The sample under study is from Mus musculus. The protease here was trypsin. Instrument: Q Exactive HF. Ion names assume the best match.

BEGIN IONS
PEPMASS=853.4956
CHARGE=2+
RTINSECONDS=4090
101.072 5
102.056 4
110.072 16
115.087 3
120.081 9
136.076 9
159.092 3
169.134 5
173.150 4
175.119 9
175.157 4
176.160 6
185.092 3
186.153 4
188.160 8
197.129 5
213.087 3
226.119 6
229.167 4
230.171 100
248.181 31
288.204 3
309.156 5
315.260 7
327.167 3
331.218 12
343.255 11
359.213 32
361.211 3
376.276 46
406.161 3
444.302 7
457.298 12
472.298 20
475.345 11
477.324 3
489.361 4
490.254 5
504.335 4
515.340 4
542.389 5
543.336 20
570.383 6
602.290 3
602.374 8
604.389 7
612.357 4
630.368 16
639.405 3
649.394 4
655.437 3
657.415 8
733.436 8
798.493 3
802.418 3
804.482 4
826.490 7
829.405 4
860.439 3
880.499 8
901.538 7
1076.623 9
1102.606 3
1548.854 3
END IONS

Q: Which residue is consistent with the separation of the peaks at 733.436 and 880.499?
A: The gap is 147.063, which matches phenylalanine (F), residue mass 147.068.

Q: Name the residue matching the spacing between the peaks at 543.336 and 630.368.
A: Spacing 87.032 -> serine (S), residue mass 87.032.

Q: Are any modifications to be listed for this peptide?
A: Yes, as follows: a TMT 6/10/11-plex tag on the N-terminus and a TMT 6/10/11-plex tag on K11.

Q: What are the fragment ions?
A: y1 at 376.276, y2 at 475.345, y3 at 604.389, y4 at 733.436, y5 at 880.499, y7 at 1076.623, b1 at 359.213, b2 at 472.298, b3 at 543.336, b4 at 630.368, b6 at 826.490, b8 at 1102.606, b4-H2O at 612.357, a1 at 331.218, a2 at 444.302, a3 at 515.340, a4 at 602.374, a6 at 798.493, internal FEE at 406.161, immonium E at 102.056, immonium F at 120.081, intact tag at 230.171

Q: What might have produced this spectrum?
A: [TMT6plex]-ELASPVFEEVK[TMT6plex]
Certainty: confident

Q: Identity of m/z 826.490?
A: That peak, m/z 826.490, is b6: the first 6 residues (ELASPV), charge 1+.

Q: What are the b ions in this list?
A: b1, b2, b3, b4, b6 and b8.

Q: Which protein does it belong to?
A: Tryptophan--tRNA ligase, mitochondrial (Wars2, Q9CYK1), residues 344 to 354.

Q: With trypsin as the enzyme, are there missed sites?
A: Zero.